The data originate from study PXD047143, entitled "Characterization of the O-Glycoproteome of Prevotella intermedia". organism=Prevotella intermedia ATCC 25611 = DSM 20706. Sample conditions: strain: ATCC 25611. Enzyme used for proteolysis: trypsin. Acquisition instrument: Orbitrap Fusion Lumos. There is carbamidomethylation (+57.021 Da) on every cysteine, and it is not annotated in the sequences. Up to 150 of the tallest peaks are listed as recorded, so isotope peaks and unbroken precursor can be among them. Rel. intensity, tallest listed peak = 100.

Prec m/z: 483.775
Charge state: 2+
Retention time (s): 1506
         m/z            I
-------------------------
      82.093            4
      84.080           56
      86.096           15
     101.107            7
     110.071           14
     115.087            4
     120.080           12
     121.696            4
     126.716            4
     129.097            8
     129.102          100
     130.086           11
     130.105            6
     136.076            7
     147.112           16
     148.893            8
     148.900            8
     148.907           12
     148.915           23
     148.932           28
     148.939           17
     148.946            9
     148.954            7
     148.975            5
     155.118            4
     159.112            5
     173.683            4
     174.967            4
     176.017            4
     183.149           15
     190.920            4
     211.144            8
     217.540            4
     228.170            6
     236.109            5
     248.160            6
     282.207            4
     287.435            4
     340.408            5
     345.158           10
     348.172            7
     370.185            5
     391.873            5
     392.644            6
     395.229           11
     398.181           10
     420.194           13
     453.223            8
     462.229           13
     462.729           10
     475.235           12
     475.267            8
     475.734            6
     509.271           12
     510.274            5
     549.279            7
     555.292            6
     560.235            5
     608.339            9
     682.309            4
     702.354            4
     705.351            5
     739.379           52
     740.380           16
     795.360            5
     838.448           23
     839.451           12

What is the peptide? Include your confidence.
* KVMVNFTK | very high

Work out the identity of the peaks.
ion	m/z
y1-H2O	129.102
imm K-NH3	84.080
y6	739.379
y7	838.448
y1	147.112
y6 M+1	740.380
y4	509.271
imm F	120.080
y7 M+1	839.451
y1-NH3	130.086
y3	395.229
int MVN	345.158
y5	608.339
b2-NH3	211.144
parent-NH3(2+)	475.267
a1	101.107
y1-H2O M+1	130.105
b5-NH3	555.292
b2	228.170
y2	248.160
y4 M+1	510.274

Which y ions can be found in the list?
y1, y2, y3, y4, y5, y6 and y7.